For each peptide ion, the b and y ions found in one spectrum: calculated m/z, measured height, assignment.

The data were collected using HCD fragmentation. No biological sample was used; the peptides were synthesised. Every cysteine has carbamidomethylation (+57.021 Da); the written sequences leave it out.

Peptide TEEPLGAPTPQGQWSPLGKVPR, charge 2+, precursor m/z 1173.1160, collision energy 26
175.119 : 3% <y1>
231.098 : 3% <b2>
272.172 : 26% <y2>
360.140 : 4% <b3>
371.240 : 15% <y3>
457.193 : 4% <b4>
556.357 : 6% <y5>
570.277 : 4% <b5>
627.298 : 7% <b6>
698.336 : 42% <b7>
725.402 : 8% <y13(2+)>
766.493 : 17% <y7>
824.452 : 45% <y15(2+)>
853.525 : 9% <y8>
859.970 : 17% <y16(2+)>
888.481 : 25% <y17(2+)>
896.436 : 12% <b9>
993.550 : 100% <y19(2+)>
1039.605 : 9% <y9>
1058.071 : 27% <y20(2+)>
1121.547 : 3% <b11>
1224.685 : 8% <y11>
1306.627 : 3% <b13>
1352.743 : 2% <y12>
1449.796 : 33% <y13>
1492.707 : 3% <b14>
1550.844 : 4% <y14>
1579.739 : 3% <b15>
1647.897 : 67% <y15>
1718.934 : 5% <y16>
1775.955 : 9% <y17>
1974.992 : 4% <b19>

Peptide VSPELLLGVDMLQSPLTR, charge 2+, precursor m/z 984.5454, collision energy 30
175.119 : 3% <y1>
276.167 : 1% <y2>
413.203 : 6% <b4>
486.303 : 13% <y4>
526.287 : 9% <b5>
573.336 : 18% <y5>
639.371 : 16% <b6>
701.394 : 11% <y6>
752.455 : 7% <b7>
809.477 : 6% <b8>
814.478 : 10% <y7>
891.495 : 6% <y16(2+)>
908.545 : 2% <b9>
945.519 : 19% <y8>
1060.546 : 38% <y9>
1159.614 : 19% <y10>
1216.635 : 100% <y11>
1329.719 : 49% <y12>
1442.804 : 21% <y13>
1555.888 : 5% <y14>

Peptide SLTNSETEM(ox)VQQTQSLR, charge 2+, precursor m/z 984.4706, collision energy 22
175.119 : 42% <y1>
288.203 : 17% <y2>
375.235 : 58% <y3>
503.294 : 33% <y4>
604.341 : 67% <y5>
632.289 : 17% <b6>
732.400 : 67% <y6>
733.336 : 8% <b7>
833.889 : 25% <y14(2+)>
860.458 : 100% <y7>
862.379 : 17% <b8>
884.413 : 67% <y15(2+)>
959.527 : 42% <y8>
1009.414 : 17% <b9>
1106.562 : 42% <y9>
1108.483 : 42% <b10>
1235.605 : 33% <y10>
1236.541 : 33% <b11>
1336.653 : 50% <y11>
1364.600 : 17% <b12>
1465.695 : 25% <y12>
1552.727 : 17% <y13>
1593.706 : 17% <b14>
1793.822 : 8% <b16>

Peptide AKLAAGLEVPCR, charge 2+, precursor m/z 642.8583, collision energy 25
175.119 : 4% <y1>
200.139 : 59% <b2>
313.223 : 31% <b3>
335.150 : 1% <y2>
384.261 : 31% <b4>
432.202 : 52% <y3>
455.298 : 32% <b5>
512.319 : 9% <b6>
531.271 : 28% <y4>
543.292 : 5% <y10(2+)>
607.340 : 16% <y11(2+)>
625.403 : 18% <b7>
660.313 : 48% <y5>
754.446 : 13% <b8>
773.397 : 21% <y6>
830.419 : 100% <y7>
853.514 : 26% <b9>
901.456 : 81% <y8>
972.493 : 91% <y9>
1085.577 : 79% <y10>
1110.598 : 1% <b11>

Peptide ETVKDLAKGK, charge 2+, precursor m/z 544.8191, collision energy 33
147.113 : 33% <y1>
204.134 : 100% <y2>
231.098 : 31% <b2>
330.166 : 8% <b3>
332.229 : 29% <y3>
380.240 : 28% <y7(2+)>
403.266 : 26% <y4>
429.774 : 29% <y8(2+)>
458.261 : 4% <b4>
471.766 : 6% <b9(2+)>
480.298 : 28% <y9(2+)>
516.350 : 35% <y5>
573.288 : 17% <b5>
631.377 : 94% <y6>
686.372 : 14% <b6>
757.409 : 15% <b7>
759.472 : 93% <y7>
885.504 : 11% <b8>
942.525 : 14% <b9>

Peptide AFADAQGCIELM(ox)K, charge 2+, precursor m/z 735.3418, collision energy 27
147.113 : 12% <y1>
219.113 : 77% <b2>
290.150 : 22% <b3>
294.148 : 21% <y2>
405.177 : 29% <b4>
407.232 : 22% <y3>
476.214 : 18% <b5>
497.738 : 6% <y8(2+)>
533.257 : 10% <y9(2+)>
536.275 : 27% <y4>
590.770 : 3% <y10(2+)>
604.273 : 13% <b6>
626.289 : 14% <y11(2+)>
649.359 : 12% <y5>
661.294 : 4% <b7>
699.823 : 6% <y12(2+)>
809.390 : 13% <y6>
821.325 : 3% <b8>
866.411 : 100% <y7>
934.409 : 3% <b9>
994.470 : 40% <y8>
1063.451 : 4% <b10>
1065.507 : 35% <y9>
1176.535 : 2% <b11>
1180.534 : 42% <y10>
1251.571 : 38% <y11>

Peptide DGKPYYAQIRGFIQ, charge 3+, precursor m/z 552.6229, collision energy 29
147.076 : 100% <y1>
260.160 : 12% <y2>
301.151 : 10% <b3>
362.669 : 3% <b6(2+)>
398.187 : 6% <b7(2+)>
462.217 : 2% <b8(2+)>
561.267 : 8% <b5>
596.809 : 6% <b10(2+)>
620.352 : 8% <y5>
625.320 : 7% <b11(2+)>
698.854 : 75% <b12(2+)>
724.330 : 13% <b6>
733.436 : 11% <y6>
742.406 : 3% <y12(2+)>
755.396 : 59% <b13(2+)>
795.367 : 6% <b7>
861.494 : 7% <y7>
923.426 : 2% <b8>
932.531 : 2% <y8>

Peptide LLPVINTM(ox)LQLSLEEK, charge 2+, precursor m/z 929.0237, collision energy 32
147.113 : 28% <y1>
227.175 : 50% <b2>
276.155 : 47% <y2>
324.228 : 30% <b3>
405.198 : 28% <y3>
423.297 : 40% <b4>
518.282 : 31% <y4>
605.314 : 91% <y5>
717.879 : 12% <y12(2+)>
718.398 : 58% <y6>
815.940 : 85% <y14(2+)>
846.457 : 43% <y7>
959.541 : 48% <y8>
1106.576 : 25% <y9>
1207.624 : 53% <y10>
1321.667 : 100% <y11>
1434.751 : 66% <y12>
1630.872 : 27% <y14>

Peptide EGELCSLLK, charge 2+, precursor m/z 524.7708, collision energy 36
147.113 : 42% <y1>
187.071 : 13% <b2>
260.197 : 42% <y2>
310.675 : 4% <y5(2+)>
316.114 : 7% <b3>
367.217 : 5% <y6(2+)>
373.281 : 15% <y3>
460.313 : 53% <y4>
620.344 : 100% <y5>
733.428 : 41% <y6>
862.470 : 7% <y7>
919.492 : 10% <y8>

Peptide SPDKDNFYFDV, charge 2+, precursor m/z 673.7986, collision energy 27
118.086 : 14% <y1>
185.092 : 9% <b2>
233.113 : 79% <y2>
300.119 : 6% <b3>
380.182 : 26% <y3>
428.214 : 6% <b4>
484.211 : 13% <b8(2+)>
543.245 : 10% <y4>
557.746 : 3% <b9(2+)>
615.259 : 39% <b10(2+)>
630.283 : 4% <y10(2+)>
657.284 : 13% <b6>
804.356 : 83% <y6>
919.383 : 3% <y7>
967.416 : 100% <b8>
1047.478 : 4% <y8>
1114.484 : 45% <b9>
1162.505 : 8% <y9>
1229.511 : 22% <b10>

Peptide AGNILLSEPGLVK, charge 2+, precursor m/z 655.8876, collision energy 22
147.113 : 8% <y1>
243.109 : 38% <b3>
246.181 : 9% <y2>
356.193 : 60% <b4>
469.277 : 53% <b5>
513.340 : 35% <y5>
534.837 : 2% <y10(2+)>
582.361 : 34% <b6>
591.858 : 3% <y11(2+)>
642.382 : 25% <y6>
669.393 : 7% <b7>
729.414 : 100% <y7>
798.436 : 7% <b8>
842.498 : 99% <y8>
955.582 : 92% <y9>
1065.594 : 3% <b11>
1068.666 : 8% <y10>
1164.662 : 4% <b12>

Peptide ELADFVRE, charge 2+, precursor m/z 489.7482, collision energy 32
148.060 : 2% <y1>
243.134 : 12% <b2>
275.653 : 1% <y4(2+)>
304.162 : 22% <y2>
403.230 : 31% <y3>
425.227 : 1% <y7(2+)>
550.298 : 75% <y4>
665.325 : 69% <y5>
736.362 : 100% <y6>
849.446 : 4% <y7>